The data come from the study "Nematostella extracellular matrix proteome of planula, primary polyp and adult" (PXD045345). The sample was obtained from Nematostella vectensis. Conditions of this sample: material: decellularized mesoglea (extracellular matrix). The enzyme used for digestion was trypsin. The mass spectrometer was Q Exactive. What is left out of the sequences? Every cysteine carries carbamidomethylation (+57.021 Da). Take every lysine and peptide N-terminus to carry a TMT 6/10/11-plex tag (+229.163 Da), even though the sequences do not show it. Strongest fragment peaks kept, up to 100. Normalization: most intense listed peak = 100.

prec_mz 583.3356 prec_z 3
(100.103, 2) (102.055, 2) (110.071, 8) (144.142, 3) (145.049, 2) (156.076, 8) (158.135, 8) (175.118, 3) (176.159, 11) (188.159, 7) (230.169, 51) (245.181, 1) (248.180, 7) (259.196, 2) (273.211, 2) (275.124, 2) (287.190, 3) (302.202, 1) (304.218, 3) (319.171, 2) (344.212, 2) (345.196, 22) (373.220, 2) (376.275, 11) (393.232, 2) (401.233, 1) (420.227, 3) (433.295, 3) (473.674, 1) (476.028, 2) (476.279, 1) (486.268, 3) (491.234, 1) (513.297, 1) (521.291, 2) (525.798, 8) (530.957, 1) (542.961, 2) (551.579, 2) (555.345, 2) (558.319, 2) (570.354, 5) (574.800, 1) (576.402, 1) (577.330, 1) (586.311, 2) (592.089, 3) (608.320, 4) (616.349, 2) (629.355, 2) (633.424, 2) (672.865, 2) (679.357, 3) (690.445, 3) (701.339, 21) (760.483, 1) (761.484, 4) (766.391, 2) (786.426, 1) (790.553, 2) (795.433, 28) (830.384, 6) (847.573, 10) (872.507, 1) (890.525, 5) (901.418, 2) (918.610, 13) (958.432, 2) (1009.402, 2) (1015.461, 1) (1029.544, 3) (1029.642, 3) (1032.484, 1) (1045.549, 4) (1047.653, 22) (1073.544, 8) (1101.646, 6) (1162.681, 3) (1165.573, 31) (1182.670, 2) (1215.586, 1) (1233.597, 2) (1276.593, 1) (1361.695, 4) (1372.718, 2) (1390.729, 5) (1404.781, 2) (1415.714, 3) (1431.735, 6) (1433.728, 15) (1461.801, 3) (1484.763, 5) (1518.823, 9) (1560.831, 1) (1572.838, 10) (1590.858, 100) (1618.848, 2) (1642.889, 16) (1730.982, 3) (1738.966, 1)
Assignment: GGGGGADEAGGKK
ID confidence: 0.99
Modifications: only the fixed ones
Formula: C65[13C]12H129N18[15N]3O24
Theoretical neutral mass: 1746.9833 Da
Mass error: +1.0 ppm
Share of listed intensity explained: 28%
Bond coverage: 10 of 12
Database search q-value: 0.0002
Protein match: Uncharacterized protein (NEMVEDRAFT_v1g233305, A7SK16)
Position in protein: 395-407
Neutral mass: 1746.985 Da
Fragment assignments: 376.28 [y(1)], 790.55 [y(3)], 847.57 [y(4)], 918.61 [y(5)], 1047.65 [y(6)], 1162.68 [y(7)], 1404.78 [y(11)], 1461.80 [y(12)], 287.19 [b(1)], 344.21 [b(2)], 401.23 [b(3)], 586.31 [b(6)], 701.34 [b(7)], 830.38 [b(8)], 901.42 [b(9)], 958.43 [b(10)], 1015.46 [b(11)], 1372.72 [b(12)], 1029.64 [y(6)-H2O], 259.20 [a(1)], 558.32 [a(6)], 577.33 [parent-H2O^3+], 102.06 [E immonium], 230.17 [cleaved tag]